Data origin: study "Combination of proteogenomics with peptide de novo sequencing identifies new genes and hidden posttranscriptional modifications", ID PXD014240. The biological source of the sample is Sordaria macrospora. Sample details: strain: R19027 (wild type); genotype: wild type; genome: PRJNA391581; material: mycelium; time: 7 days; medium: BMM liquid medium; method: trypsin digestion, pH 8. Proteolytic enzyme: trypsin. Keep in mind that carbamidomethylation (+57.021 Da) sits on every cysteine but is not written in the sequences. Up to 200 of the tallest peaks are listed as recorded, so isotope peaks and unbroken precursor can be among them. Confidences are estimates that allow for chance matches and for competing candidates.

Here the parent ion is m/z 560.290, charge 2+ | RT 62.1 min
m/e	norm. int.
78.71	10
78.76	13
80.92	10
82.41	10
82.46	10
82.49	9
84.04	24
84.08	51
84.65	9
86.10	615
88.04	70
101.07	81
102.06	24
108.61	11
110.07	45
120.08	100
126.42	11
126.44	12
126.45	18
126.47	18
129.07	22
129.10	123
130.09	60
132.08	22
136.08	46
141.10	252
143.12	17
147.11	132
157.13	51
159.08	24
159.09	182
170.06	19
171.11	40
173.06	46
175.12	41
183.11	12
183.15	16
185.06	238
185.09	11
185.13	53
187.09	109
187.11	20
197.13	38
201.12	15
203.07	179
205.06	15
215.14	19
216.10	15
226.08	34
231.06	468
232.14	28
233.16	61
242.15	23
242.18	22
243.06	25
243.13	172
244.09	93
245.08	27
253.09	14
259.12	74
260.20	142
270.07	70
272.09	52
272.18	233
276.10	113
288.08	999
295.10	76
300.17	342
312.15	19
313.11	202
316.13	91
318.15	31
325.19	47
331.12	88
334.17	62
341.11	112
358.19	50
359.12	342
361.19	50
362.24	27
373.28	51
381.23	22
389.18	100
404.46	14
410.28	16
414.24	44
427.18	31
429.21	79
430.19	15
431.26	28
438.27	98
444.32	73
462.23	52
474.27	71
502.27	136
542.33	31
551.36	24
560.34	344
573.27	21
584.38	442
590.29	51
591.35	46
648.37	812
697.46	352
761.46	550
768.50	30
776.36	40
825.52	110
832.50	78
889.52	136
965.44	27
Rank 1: DDGALGM(ox)ALLK
Match confidence: 99%
Monoisotopic mass: 1118.5642 Da | Intensity explained: 61% | Backbone bonds with an ion: 9 of 10 | From protein: Gamma interferon inducible lysosomal thiol reductase (SMACR_07058, A0A8S8ZDU8) | Residues: 286-296 | Species: Sordaria macrospora | Observed mass: 1118.565 Da | Stretches of unproven order: none
Marked peaks: Imm-K-NH3 at 84.08, Imm-L/I at 86.10, a_1 at 88.04, internal GA-CO at 101.07, internal GA at 129.07, y_1-H2O at 129.10, y_1-NH3 at 130.09, internal LG-CO at 143.12, y_1 at 147.11, internal AL-CO at 157.13, internal LG at 171.11, internal DG at 173.06, internal AL at 185.13, a_2 at 203.07, internal GM(ox) at 205.06, b_2 at 231.06, internal GAL at 242.15, y_2-H2O at 242.18, internal DGA at 244.09, y_2 at 260.20, b_3-H2O at 270.07, internal GM(ox)A at 276.10, b_3 at 288.08, internal LGM(ox) at 318.15, a_4 at 331.12, b_4-H2O at 341.11, b_4 at 359.12, y_3 at 373.28, y_7++ at 381.23, y_4 at 444.32, y_6-CH4SO at 584.38, y_5 at 591.35, y_6 at 648.37, y_7-CH4SO at 697.46, y_7 at 761.46, y_8-CH4SO at 768.50, y_9-CH4SO at 825.52, y_8 at 832.50, y_9 at 889.52